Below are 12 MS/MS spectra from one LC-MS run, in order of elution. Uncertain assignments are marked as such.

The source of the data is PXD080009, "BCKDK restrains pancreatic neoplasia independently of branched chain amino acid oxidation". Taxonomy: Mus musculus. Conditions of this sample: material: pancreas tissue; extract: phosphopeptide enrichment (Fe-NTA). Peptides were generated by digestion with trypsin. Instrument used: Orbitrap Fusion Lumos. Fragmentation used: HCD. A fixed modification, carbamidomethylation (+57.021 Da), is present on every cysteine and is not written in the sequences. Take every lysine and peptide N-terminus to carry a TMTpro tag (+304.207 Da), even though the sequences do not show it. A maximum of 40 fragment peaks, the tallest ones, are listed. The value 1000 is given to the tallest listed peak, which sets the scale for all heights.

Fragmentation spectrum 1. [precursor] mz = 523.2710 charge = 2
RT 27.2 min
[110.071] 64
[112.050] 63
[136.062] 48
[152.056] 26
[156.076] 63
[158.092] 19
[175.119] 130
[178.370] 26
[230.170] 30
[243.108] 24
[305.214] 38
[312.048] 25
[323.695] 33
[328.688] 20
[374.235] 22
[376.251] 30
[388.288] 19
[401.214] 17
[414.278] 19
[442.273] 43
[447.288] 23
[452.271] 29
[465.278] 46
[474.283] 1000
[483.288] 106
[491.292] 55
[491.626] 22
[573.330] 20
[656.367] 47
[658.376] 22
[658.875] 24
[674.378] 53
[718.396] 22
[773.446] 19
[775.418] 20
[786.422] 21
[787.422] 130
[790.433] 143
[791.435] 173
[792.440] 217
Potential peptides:
1. AAGS[Phospho]TVR, 85%
2. AAGST[Phospho]VR, 10%
Bonds covered: 3 of 6
Peaks accounted for (top candidate): 474.283 (parent-H3PO4(2+)) | 175.119 (y1) | 674.378 (b5-H3PO4) | 305.214 (tag ion) | 376.251 (b1) | 447.288 (b2) | 573.330 (b4-H3PO4) | 773.446 (b6-H3PO4) | 158.092 (y1-NH3)

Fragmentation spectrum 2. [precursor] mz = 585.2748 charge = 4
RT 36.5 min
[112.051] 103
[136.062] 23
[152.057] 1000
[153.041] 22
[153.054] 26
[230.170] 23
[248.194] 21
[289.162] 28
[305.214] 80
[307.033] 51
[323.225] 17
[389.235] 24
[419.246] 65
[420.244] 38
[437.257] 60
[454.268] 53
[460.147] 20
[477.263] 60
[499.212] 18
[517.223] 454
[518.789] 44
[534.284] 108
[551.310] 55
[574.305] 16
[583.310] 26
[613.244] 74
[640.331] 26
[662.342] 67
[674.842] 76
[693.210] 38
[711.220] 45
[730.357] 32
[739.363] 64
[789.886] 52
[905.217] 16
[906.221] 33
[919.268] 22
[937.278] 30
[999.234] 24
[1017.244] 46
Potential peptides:
1. DGGQTES[Phospho]NEEGKENR, 98%
Bonds covered: 9 of 14
Peaks accounted for: 534.284 (b3) | 305.214 (tag ion) | 674.842 (y9-H3PO4(2+)) | 662.342 (b4) | 739.363 (y10-H3PO4(2+)) | 477.263 (b2) | 454.268 (y5(2+)) | 789.886 (y11-H3PO4(2+)) | 518.789 (y6(2+)) | 420.244 (b1) | 289.162 (y2) | 583.310 (y7(2+)) | 640.331 (y8(2+)) | 574.305 (y7-H2O(2+))

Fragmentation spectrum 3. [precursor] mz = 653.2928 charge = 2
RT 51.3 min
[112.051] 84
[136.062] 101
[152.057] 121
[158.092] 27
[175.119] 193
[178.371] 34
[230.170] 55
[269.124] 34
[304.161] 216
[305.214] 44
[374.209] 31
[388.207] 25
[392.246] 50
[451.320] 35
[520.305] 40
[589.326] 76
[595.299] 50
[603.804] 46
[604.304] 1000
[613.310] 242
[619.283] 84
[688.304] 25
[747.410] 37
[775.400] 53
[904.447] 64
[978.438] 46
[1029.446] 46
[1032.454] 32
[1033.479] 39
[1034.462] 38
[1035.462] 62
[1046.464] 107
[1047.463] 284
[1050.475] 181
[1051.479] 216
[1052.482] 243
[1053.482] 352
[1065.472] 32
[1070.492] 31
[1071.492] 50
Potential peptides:
1. SQS[Phospho]WEER, 99%
Bonds covered: 5 of 6
Peaks accounted for: 604.304 (parent-H3PO4(2+)) | 304.161 (y2) | 175.119 (y1) | 619.283 (y4) | 589.326 (b3-H3PO4) | 904.447 (b5-H3PO4) | 775.400 (b4-H3PO4) | 392.246 (b1) | 305.214 (tag ion) | 520.305 (b2) | 158.092 (y1-NH3) | 688.304 (y5-H3PO4)

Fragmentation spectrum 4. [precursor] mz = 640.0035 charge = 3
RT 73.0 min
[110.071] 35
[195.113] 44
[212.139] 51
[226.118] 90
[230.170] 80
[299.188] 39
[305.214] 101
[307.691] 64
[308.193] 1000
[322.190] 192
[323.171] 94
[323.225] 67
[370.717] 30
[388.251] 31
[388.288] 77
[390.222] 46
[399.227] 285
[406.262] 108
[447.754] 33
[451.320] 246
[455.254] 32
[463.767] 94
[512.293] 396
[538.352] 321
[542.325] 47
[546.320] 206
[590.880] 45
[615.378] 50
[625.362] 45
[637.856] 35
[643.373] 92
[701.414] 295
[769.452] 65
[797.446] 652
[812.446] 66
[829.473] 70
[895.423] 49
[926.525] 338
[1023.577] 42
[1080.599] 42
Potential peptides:
1. TAS[Phospho]PPGPPQYSK, 98%
Bonds covered: 9 of 11
Peaks accounted for: 797.446 (b6-H3PO4) | 512.293 (y6(2+)) | 926.525 (y5) | 538.352 (y2) | 701.414 (y3) | 451.320 (y1) | 546.320 (b3-H3PO4) | 406.262 (b1) | 305.214 (tag ion) | 323.171 (PPQ internal) | 463.767 (y5(2+)) | 643.373 (b4-H3PO4) | 226.118 (PQ internal) | 829.473 (y4) | 812.446 (y4-NH3) | 895.423 (b6) | 195.113 (PP internal) | 1080.599 (y7) | 1023.577 (y6) | 637.856 (y9(2+)) | 455.254 (y5-NH3(2+))

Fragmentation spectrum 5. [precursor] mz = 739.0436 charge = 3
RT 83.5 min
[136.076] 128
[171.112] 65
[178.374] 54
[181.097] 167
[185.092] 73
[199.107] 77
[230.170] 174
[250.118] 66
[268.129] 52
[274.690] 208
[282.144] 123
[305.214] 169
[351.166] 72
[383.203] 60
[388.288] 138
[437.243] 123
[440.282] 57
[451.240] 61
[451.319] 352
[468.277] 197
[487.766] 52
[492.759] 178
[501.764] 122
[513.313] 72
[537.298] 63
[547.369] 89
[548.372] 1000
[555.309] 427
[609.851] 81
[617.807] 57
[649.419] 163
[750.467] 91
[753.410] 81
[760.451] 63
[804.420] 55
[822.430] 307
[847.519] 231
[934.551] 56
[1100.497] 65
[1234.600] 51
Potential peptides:
1. YSPTS[Phospho]PTYSPTTPK, 95%
Bonds covered: 9 of 13
Peaks accounted for: 548.372 (y2) | 555.309 (b2) | 451.319 (y1) | 822.430 (b5-H3PO4) | 847.519 (y5) | 274.690 (y2(2+)) | 468.277 (b1) | 305.214 (tag ion) | 181.097 (PT-H2O internal) | 649.419 (y3) | 136.076 (Y immonium) | 750.467 (y4) | 753.410 (b4) | 199.107 (PT internal) | 185.092 (SP internal) | 1100.497 (b7-H2O) | 171.112 (PT-CO internal) | 537.298 (b2-H2O) | 440.282 (a1) | 934.551 (y6)

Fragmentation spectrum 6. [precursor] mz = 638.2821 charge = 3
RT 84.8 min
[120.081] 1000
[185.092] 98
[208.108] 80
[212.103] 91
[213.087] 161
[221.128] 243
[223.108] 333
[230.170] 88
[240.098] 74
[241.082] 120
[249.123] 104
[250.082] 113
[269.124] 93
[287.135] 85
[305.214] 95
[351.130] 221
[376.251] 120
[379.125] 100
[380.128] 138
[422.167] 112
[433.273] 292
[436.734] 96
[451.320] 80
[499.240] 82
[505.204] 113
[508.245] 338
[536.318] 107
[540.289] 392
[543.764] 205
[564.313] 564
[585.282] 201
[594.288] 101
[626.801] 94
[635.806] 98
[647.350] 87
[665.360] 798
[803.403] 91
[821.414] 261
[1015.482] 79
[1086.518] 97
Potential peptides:
1. AGMTSS[Phospho]PDATTGQTFG, 70%
2. AGMTS[Phospho]SPDATTGQTFG, 15%
Peaks accounted for (top candidate): 120.081 (F immonium) | 665.360 (b4) | 564.313 (b3) | 223.108 (y2) | 433.273 (b2) | 821.414 (b6-H3PO4) | 221.128 (TF-CO internal) | 213.087 (PD internal) | 376.251 (b1) | 536.318 (a3) | 249.123 (TF internal) | 185.092 (PD-CO internal) | 305.214 (tag ion) | 269.124 (TGQ-H2O internal) | 647.350 (b4-H2O) | 287.135 (TGQ internal)

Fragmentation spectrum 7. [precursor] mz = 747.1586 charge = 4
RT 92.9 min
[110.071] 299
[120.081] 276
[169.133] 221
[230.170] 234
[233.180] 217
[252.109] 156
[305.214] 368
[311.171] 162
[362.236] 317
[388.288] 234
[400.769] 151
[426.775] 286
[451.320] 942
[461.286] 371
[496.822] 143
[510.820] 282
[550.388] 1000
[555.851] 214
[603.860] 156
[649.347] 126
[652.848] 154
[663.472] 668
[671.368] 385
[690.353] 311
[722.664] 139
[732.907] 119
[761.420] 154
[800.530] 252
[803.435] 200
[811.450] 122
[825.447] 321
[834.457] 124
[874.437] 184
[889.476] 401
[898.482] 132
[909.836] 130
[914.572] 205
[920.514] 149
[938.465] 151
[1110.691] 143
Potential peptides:
1. KDS[Phospho]VWGSGGGQQPVNHLVK, 99%
Bonds covered: 9 of 18
Peaks accounted for: 550.388 (y2) | 451.320 (y1) | 663.472 (y3) | 889.476 (b12-H3PO4(2+)) | 461.286 (b3-H3PO4(2+)) | 305.214 (tag ion) | 825.447 (b11-H3PO4(2+)) | 110.071 (H immonium) | 426.775 (b2(2+)) | 510.820 (b4-H3PO4(2+)) | 800.530 (y4) | 555.851 (y7(2+)) | 914.572 (y5) | 874.437 (b11(2+)) | 311.171 (PVN internal) | 603.860 (b5-H3PO4(2+)) | 252.109 (NH internal) | 761.420 (b10-H3PO4(2+)) | 652.848 (b5(2+)) | 400.769 (y4(2+)) | 938.465 (b12(2+)) | 1110.691 (y7) | 722.664 (parent-H3PO4(4+)) | 732.907 (b9-H3PO4(2+))

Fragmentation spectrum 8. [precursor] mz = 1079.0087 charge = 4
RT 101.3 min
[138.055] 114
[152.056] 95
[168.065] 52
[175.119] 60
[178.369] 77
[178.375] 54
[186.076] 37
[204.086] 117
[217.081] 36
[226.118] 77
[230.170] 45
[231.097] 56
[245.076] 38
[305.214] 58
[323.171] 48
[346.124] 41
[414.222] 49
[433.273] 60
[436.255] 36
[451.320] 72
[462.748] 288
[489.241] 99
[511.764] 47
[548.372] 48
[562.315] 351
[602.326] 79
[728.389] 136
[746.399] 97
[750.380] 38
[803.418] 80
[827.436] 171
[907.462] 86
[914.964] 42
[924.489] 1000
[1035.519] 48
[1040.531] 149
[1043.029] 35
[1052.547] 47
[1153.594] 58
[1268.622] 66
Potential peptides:
1. GAEPSPGGT[Phospho]PQPSRPGS[Phospho]PTGPPEVITEDTQPPQLGQER, 55%
2. GAEPS[Phospho]PGGTPQPSRPGS[Phospho]PTGPPEVITEDTQPPQLGQER, 10%
3. GAEPSPGGT[Phospho]PQPSRPGSPTGPPEVIT[Phospho]EDTQPPQLGQER, 5%
4. GAEPSPGGT[Phospho]PQPSRPGSPT[Phospho]GPPEVITEDTQPPQLGQER, 5%
Peaks accounted for (top candidate): 924.489 (y8) | 562.315 (b3) | 462.748 (y8(2+)) | 827.436 (y7) | 1040.531 (b9-H3PO4) | 728.389 (b5-H2O) | 489.241 (y4) | 746.399 (b5) | 907.462 (y8-NH3) | 803.418 (b14-H3PO4(2+)) | 602.326 (y5) | 226.118 (PQ internal) | 1268.622 (y11) | 433.273 (b2) | 175.119 (y1) | 1153.594 (y10) | 305.214 (tag ion) | 231.097 (TE internal) | 414.222 (y7(2+)) | 323.171 (PQP internal) | 1035.519 (y9-NH3) | 1052.547 (y9) | 346.124 (TED internal) | 245.076 (ED internal) | 217.081 (DT internal) | 436.255 (PPQL internal)

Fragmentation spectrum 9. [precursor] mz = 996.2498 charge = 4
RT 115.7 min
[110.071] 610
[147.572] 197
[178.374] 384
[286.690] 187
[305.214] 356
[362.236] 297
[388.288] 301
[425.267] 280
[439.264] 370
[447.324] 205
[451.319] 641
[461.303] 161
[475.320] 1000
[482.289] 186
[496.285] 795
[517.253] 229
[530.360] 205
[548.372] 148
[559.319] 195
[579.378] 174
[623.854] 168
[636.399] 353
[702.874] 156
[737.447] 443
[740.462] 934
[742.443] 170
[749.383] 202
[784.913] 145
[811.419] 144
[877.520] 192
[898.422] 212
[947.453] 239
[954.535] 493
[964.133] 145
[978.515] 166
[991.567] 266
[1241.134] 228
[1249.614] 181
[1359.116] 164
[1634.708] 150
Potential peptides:
1. GLPPAHNPWEPKPDWACSGSLGS[Phospho]DTGQK, 75%
2. GLPPAHNPWEPKPDWACSGS[Phospho]LGSDTGQK, 5%
3. GLPPAHNPWEPKPDWACS[Phospho]GSLGSDTGQK, 5%
Peaks accounted for (top candidate): 475.320 (b2) | 740.462 (b5) | 496.285 (b7(2+)) | 451.319 (y1) | 110.071 (H immonium) | 737.447 (y4) | 439.264 (b6(2+)) | 305.214 (tag ion) | 636.399 (y3) | 362.236 (b1) | 991.567 (b7) | 517.253 (PPAHN internal) | 1241.134 (y18-H3PO4(2+)) | 447.324 (a2) | 530.360 (PK internal) | 877.520 (b6) | 579.378 (y2) | 742.443 (PKPD internal) | 978.515 (y7-H3PO4) | 1634.708 (y13-NH3)

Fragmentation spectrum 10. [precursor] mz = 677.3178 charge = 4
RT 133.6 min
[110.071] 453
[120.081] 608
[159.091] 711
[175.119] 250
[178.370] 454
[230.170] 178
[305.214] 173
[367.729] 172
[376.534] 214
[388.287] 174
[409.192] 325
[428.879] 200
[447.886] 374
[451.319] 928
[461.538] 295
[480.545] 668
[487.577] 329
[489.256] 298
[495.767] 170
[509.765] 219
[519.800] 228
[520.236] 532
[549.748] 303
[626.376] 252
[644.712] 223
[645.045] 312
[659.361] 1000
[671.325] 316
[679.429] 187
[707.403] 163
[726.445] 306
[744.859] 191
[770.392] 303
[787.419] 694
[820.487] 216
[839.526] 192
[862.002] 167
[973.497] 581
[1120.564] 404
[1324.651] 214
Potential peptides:
1. RAS[Phospho]DSNTHEGFFWQGLWQR, 40%
2. RASDS[Phospho]NTHEGFFWQGLWQR, 35%
3. RASDSNT[Phospho]HEGFFWQGLWQR, 20%
Peaks accounted for (top candidate): 659.361 (y5) | 159.091 (W immonium) | 787.419 (y6) | 480.545 (b10(3+)) | 120.081 (F immonium) | 973.497 (y7) | 110.071 (H immonium) | 1120.564 (y8) | 671.325 (b10-H3PO4(2+)) | 549.748 (b7-H2O(2+)) | 770.392 (y6-NH3) | 489.256 (y3) | 461.538 (b9(3+)) | 175.119 (y1) | 509.765 (b7-H3PO4(2+)) | 1324.651 (y10) | 744.859 (b11-H3PO4(2+)) | 305.214 (tag ion)

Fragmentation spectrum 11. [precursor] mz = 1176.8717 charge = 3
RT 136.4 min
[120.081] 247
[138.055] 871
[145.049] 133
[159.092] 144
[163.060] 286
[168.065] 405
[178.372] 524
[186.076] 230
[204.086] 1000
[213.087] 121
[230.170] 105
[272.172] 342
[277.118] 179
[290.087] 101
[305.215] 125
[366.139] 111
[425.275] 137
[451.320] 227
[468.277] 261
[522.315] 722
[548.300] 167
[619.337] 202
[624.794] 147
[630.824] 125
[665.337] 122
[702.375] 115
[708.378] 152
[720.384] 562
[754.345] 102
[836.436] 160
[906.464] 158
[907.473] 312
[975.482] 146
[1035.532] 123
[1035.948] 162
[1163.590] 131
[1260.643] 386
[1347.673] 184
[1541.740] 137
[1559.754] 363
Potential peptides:
1. GGEATWSGS[Phospho]EFEISFPDSPGAQAQADHLPR, 45%
2. GGEATWS[Phospho]GSEFEISFPDSPGAQAQADHLPR, 40%
Peaks accounted for (top candidate): 522.315 (y4) | 720.384 (b5) | 1260.643 (y12) | 1559.754 (y15) | 272.172 (y2) | 907.473 (y8) | 120.081 (F immonium) | 619.337 (b4) | 1347.673 (y13) | 277.118 (EF internal) | 548.300 (b3) | 836.436 (y7) | 906.464 (b6) | 708.378 (y6) | 975.482 (b7-H2O) | 159.092 (W immonium) | 1541.740 (y15-H2O) | 1163.590 (y11) | 630.824 (y12(2+)) | 305.215 (tag ion) | 1035.532 (y9) | 665.337 (y13-H2O(2+)) | 213.087 (PD internal) | 702.375 (b5-H2O)

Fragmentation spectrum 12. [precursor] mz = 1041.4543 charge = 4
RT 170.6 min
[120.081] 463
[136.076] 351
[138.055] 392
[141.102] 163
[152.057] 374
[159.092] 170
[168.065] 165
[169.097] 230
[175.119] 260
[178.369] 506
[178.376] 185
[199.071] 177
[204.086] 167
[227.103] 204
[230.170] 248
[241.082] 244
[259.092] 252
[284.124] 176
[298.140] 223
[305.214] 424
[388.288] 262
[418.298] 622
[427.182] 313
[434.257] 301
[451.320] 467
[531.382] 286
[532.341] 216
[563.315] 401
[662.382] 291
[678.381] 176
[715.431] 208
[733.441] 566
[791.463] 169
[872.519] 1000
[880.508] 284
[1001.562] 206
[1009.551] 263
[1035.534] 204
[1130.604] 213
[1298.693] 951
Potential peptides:
1. LISDFEDT[Phospho]DGEGGAYT[Phospho]DNELEEPAEEPLVSSITR, 50%
2. LISDFEDT[Phospho]DGEGGAY[Phospho]TDNELEEPAEEPLVSSITR, 30%
3. LISDFEDTDGEGGAY[Phospho]T[Phospho]DNELEEPAEEPLVSSITR, 10%
Peaks accounted for (top candidate): 872.519 (y8) | 1298.693 (y12) | 418.298 (b1) | 733.441 (b4) | 120.081 (F immonium) | 305.214 (tag ion) | 563.315 (y5) | 136.076 (Y immonium) | 427.182 (EEPA internal) | 662.382 (y6) | 531.382 (b2) | 880.508 (b5) | 1009.551 (b6) | 175.119 (y1) | 259.092 (EE internal) | 241.082 (EE-H2O internal) | 169.097 (PA internal) | 298.140 (EPA internal) | 1130.604 (y10) | 715.431 (b4-H2O) | 1001.562 (y9) | 227.103 (EP internal) | 141.102 (PA-CO internal)